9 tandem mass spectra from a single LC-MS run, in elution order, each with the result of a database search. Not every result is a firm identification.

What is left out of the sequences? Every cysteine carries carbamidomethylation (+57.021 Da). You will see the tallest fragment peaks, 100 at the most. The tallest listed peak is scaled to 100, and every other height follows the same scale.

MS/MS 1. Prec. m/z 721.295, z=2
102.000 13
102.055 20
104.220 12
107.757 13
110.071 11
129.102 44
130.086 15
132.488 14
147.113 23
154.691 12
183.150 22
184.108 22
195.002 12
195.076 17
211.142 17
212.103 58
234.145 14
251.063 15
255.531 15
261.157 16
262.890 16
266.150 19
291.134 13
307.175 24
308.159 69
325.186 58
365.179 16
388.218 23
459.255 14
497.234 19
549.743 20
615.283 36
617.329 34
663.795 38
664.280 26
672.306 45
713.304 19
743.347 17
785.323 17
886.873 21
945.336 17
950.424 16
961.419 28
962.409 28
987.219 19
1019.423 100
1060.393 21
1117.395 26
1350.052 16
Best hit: NPLGDDDASAT[+79.9663]ASK
Est. probability: 85%
Alternative assignments: NPLGDDDAS[+79.9663]ATASK (10%)
The peaks do not settle the modification site.
PTMs: phosphorylation on T11
Elemental formula: C54H89N16O28P
Theoretical neutral mass: 1440.5770 Da
Share of listed intensity explained: 64%
Source protein: Rhodopsin (Rho, P15409)
Position in protein: 326-339
Fragment annotation (best match): y1-H2O (129.102) | y1-NH3 (130.086) | y1 (147.113) | int. PL-CO (183.150) | a2 (184.108) | b2-NH3 (195.076) | int. PL (211.142) | b2 (212.103) | y2 (234.145) | b3-H2O (307.175) | b3-NH3 (308.159) | b3 (325.186) | b4-NH3 (365.179) | y4-H3PO4 (388.218) | y5-H3PO4 (459.255) | b5 (497.234) | y13-H3PO4 2+ (615.283) | y7-H3PO4 (617.329) | y13 2+ (664.280) | p-H3PO4 2+ (672.306) | y10-H3PO4 (962.409) | y11-H3PO4 (1019.423) | y10 (1060.393) | y11 (1117.395)

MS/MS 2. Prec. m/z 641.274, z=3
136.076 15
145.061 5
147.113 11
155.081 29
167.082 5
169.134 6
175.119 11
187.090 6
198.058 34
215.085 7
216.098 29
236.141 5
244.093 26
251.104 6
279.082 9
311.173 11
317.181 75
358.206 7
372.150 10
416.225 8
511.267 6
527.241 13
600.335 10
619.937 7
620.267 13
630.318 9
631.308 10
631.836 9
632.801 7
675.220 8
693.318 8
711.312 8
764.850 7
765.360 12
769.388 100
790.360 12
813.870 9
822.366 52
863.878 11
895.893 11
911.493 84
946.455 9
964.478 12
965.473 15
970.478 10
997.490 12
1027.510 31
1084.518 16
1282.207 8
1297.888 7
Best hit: MM[+15.9949]N[+0.9840]GSHYSYSESRVEK
Est. probability: 60%
Alternative assignments: M[+15.9949]MN[+0.9840]GSHYSYSESRVEK (25%)
The peaks do not settle the modification site.
Source protein: Parkinson disease protein 7 homolog (Park7, Q99LX0)
Position in protein: 133-148
Fragment annotation (best match): immonium Y (136.076) | y1 (147.113) | b2-CH4SO (215.085) | b2 (279.082) | y5-H2O (600.335) | p-CH4SO 3+ (619.937) | p-CH4SO 3+ isotope (620.267) | b6 (675.220) | y13 2+ (764.850) | y14 2+ (822.366) | y15-CH4SO 2+ (863.878) | y15 2+ (895.893) | y8 (997.490) | y9 (1084.518)

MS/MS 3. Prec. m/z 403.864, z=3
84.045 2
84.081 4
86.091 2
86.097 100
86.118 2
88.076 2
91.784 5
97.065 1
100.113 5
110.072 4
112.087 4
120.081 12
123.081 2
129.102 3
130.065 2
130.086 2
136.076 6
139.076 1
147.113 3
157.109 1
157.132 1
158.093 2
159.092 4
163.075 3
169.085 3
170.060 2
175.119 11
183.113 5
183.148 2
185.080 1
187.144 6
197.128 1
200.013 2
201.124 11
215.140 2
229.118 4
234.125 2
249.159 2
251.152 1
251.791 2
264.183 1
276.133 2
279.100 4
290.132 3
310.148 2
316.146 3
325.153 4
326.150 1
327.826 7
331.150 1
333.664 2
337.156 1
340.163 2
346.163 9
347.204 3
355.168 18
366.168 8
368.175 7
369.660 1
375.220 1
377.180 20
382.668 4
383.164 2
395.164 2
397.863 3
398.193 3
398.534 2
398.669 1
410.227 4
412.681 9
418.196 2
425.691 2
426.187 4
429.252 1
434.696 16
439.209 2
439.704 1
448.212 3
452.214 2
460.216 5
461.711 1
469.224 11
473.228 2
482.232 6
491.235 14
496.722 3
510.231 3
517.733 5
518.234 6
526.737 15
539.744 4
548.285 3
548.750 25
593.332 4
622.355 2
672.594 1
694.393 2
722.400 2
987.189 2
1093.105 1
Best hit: no reliable match

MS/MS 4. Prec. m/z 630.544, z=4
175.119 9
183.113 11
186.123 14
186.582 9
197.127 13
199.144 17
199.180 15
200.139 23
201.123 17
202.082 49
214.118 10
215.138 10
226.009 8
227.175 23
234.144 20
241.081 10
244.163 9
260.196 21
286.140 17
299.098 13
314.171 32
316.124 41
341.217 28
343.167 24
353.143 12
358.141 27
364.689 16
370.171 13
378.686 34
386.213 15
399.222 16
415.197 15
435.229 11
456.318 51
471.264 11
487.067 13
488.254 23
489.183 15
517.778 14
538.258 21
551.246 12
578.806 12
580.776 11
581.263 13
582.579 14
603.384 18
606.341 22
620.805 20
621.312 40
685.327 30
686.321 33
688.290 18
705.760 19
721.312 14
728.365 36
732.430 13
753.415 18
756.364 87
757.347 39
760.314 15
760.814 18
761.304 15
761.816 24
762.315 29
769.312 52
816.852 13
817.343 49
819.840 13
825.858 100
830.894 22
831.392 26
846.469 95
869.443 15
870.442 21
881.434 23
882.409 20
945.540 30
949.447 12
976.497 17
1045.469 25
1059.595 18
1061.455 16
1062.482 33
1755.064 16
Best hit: TSRPENAIIYSNNEDFQVGQAK plus a potassium ion in place of a proton (+37.956 Da), site not determined
Est. probability: 40%
Fragment annotation: y2-H2O (200.139) | y2-NH3 (201.123) | b5 2+ (286.140) | int. SNN (316.124) | b6 2+ (343.167) | b7-NH3 2+ (370.171) | b7 2+ (378.686) | b8 2+ (435.229) | b6 (685.327) | a7 (728.365) | b7 (756.364) | y13-H2O 2+ (760.314) | y13-NH3 2+ (760.814) | y13 2+ (769.312) | y14-H2O 2+ (816.852) | y14-NH3 2+ (817.343) | y14 2+ (825.858) | b8 (869.443) | y15 2+ (882.409)

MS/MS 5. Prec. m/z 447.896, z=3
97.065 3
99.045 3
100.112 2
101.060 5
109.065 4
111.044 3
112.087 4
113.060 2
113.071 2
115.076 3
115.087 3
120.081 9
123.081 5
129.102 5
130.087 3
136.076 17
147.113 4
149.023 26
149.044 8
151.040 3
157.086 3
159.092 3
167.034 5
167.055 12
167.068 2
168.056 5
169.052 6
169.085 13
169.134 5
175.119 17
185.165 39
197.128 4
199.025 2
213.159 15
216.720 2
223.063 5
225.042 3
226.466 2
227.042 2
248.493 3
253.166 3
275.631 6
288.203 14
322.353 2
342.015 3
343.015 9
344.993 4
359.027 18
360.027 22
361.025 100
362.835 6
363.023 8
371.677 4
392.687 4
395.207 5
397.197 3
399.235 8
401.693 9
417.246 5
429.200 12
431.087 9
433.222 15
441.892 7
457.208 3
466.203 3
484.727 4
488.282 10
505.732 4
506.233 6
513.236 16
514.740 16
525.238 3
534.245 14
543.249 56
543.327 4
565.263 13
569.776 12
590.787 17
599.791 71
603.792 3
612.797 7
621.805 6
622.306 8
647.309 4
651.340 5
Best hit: VLTPELYAELR with a calcium ion in place of two protons (+37.947 Da) (unlocalised)
Est. probability: 90%
Source protein: Creatine kinase B-type (Ckb, Q04447)
Position in protein: 33-43
Fragment annotation: immonium R-NH3 (112.087) | immonium Y (136.076) | y1 (175.119) | a2 (185.165) | b2 (213.159) | y2 (288.203) | y3-H2O (399.235) | y3 (417.246) | p-H2O 3+ (441.892) | y7-H2O 2+ (457.208) | y4 (488.282) | y8-H2O 2+ (505.732) | y8 2+ (514.740) | y9 2+ (565.263) | y10-H2O 2+ (612.797) | y10 2+ (621.805) | y10 2+ isotope (622.306) | y5 (651.340)

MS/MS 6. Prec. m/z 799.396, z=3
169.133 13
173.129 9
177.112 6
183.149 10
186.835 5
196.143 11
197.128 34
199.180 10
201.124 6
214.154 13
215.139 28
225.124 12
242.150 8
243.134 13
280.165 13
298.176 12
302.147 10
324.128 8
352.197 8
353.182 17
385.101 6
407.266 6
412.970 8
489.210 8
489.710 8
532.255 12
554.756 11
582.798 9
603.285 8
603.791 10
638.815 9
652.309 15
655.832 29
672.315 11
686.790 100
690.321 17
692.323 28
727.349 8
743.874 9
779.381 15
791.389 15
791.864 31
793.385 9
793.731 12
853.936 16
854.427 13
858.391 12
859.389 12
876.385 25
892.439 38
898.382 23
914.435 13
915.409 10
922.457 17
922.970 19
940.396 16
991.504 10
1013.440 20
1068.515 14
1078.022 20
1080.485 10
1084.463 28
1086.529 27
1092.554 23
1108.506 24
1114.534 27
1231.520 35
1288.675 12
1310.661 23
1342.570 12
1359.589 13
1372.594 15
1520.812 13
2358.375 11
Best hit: EIYFHGEPIPVTVTVTNNTDK with a sodium ion in place of a proton (+21.982 Da); the site is not settled
Est. probability: 90%
Source protein: S-arrestin (Sag, P20443)
Position in protein: 213-233
Fragment annotation: a2 (215.139) | b2-H2O (225.124) | b2 (243.134) | int. PVT-H2O (280.165) | int. PVT (298.176) | int. PIPV (407.266) | b8-H2O 2+ (489.210) | b8-H2O 2+ isotope (489.710) | b9 2+ (554.756) | b10 2+ (603.285) | b10 2+ isotope (603.791) | b5-H2O (672.315) | b5 (690.321) | y6 (692.323) | b13-H2O 2+ (743.874) | y7 (791.389) | p-H2O 3+ (793.385) | p-NH3 3+ (793.731) | y16 2+ (853.936) | y8 (892.439) | b7 (898.382) | y17 2+ (922.457) | y9 (991.504) | y19-H2O 2+ (1068.515) | y10 (1092.554) | b9 (1108.506) | y12 (1288.675)

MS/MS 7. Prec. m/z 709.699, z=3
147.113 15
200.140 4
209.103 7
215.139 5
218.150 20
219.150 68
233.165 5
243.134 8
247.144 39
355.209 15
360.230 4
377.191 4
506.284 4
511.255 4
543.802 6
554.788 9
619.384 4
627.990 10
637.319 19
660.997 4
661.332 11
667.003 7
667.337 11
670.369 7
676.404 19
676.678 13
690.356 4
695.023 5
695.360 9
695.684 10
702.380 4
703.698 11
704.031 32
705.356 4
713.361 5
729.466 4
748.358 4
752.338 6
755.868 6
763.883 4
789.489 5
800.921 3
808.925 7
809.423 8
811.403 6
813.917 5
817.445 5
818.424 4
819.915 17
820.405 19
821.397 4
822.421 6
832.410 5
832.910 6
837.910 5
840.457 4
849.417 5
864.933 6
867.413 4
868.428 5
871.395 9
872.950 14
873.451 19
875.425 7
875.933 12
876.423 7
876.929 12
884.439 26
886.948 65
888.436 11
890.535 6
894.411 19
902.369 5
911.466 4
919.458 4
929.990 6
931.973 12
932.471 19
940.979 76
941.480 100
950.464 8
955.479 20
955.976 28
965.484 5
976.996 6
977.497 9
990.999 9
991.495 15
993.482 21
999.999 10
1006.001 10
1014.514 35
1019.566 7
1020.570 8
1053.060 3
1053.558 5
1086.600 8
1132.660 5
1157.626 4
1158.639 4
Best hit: not identified

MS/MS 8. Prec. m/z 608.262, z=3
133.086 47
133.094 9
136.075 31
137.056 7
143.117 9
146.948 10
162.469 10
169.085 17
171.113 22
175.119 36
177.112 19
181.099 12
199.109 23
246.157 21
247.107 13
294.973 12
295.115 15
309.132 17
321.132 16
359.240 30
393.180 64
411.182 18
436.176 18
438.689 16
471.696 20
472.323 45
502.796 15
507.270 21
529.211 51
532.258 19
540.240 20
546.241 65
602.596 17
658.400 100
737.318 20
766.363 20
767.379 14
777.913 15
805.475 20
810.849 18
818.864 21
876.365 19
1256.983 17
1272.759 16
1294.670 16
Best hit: ADYAQLLEDMQNAFR, carrying a calcium ion in place of two protons (+37.947 Da) at an undetermined site
Est. probability: 40%
Fragment annotation: immonium Y (136.075) | y1 (175.119) | y4 (507.270) | y13 3+ (546.241) | p-NH3 3+ (602.596) | y12 2+ (737.318) | y6 (766.363) | y13 2+ (818.864) | y14 2+ (876.365)

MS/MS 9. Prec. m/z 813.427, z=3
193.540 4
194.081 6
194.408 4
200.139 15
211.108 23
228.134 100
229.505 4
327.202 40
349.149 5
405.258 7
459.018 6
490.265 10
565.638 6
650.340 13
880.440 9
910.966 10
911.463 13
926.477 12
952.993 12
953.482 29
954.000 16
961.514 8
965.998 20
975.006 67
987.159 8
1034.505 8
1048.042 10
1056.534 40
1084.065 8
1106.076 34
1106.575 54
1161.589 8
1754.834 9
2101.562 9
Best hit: VQVYPPVGAMSVLTQLQESLLK with a calcium ion in place of two protons (+37.947 Da); the site is not settled
Est. probability: 40%
Fragment annotation: a2 (200.139) | b2-NH3 (211.108) | b2 (228.134) | b3 (327.202) | b4 (490.265) | y17 2+ (926.477) | y18-H2O 2+ (965.998) | y18 2+ (975.006) | y19 2+ (1056.534) | y20 2+ (1106.076) | y20 2+ isotope (1106.575) | y21-NH3 2+ (1161.589)

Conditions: Organism: Mus musculus. Experimental condition: material: retina; genotype: wild type; health: healthy; time: postnatal day 38; setting: dark rearing to postnatal day 28, then cyclic light rearing for 9 days; sex: male. Protein cleavage by trypsin. The instrument was Q Exactive, and the fragmentation method was HCD.